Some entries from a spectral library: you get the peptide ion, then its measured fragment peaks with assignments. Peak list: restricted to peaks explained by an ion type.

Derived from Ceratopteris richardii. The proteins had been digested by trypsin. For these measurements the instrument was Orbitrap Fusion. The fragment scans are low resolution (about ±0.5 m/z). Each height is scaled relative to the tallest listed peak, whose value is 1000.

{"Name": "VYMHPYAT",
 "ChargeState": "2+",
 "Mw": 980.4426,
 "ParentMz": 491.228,
 "mz_array": [235.13, 263.05, 431.83, 451.20, 452.26, 482.41, 531.21, 532.29, 701.20, 702.25, 719.30, 720.23, 791.30, 862.34, 863.33, 882.39, 883.33],
 "intensity_array": [108, 74, 104, 108, 14, 1000, 94, 21, 33, 16, 293, 126, 34, 280, 138, 47, 18],
 "ion": ["a2", "b2", "b7^2", "y4", "y4 iso1", "parent-H2O^2", "b4", "b4 iso1", "y6-H2O", "y6-H2O iso1", "y6", "y6 iso1", "b6", "b7", "b7 iso1", "y7", "y7 iso1"]}
Estimated probability: 99%